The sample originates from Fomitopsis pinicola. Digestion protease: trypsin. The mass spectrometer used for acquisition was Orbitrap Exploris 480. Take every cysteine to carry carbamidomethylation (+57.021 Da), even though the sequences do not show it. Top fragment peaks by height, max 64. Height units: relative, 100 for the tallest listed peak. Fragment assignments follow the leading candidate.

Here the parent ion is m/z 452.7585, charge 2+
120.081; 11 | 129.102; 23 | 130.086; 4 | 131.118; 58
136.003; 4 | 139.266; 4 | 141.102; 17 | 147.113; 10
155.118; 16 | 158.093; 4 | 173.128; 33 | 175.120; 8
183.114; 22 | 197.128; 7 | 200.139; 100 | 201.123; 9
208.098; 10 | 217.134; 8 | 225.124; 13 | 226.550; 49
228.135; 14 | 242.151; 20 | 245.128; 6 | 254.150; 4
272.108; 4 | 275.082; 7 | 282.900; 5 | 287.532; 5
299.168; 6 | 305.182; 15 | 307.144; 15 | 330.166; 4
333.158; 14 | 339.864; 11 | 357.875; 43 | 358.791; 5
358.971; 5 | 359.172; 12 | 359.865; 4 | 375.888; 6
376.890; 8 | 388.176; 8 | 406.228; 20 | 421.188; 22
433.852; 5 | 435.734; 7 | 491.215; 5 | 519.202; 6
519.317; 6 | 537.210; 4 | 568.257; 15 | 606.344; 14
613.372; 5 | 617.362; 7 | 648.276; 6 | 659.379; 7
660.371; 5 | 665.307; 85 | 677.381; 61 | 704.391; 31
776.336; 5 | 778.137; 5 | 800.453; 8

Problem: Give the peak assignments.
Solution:
129.102: y1-H2O
130.086: y1-NH3
147.113: y1
200.139: a2
228.135: b2
299.168: b3
305.182: y3
406.228: y4
519.317: y5
606.344: y6
659.379: y7-H2O
677.381: y7

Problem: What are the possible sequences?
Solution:
1. NIASLTGTK: near certain, 99%

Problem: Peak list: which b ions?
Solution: b2 and b3.

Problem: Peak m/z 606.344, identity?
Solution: m/z 606.344 is labelled y6, which refers to the last 6 residues (SLTGTK), charge 1+.

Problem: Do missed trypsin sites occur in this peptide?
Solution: Zero.

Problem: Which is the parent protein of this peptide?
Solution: Prohibitin (DAEQUDRAFT_721401, A0A165TT71, Daedalea quercina), residues 103 to 111; the same sequence is also encoded elsewhere (other genes: 1).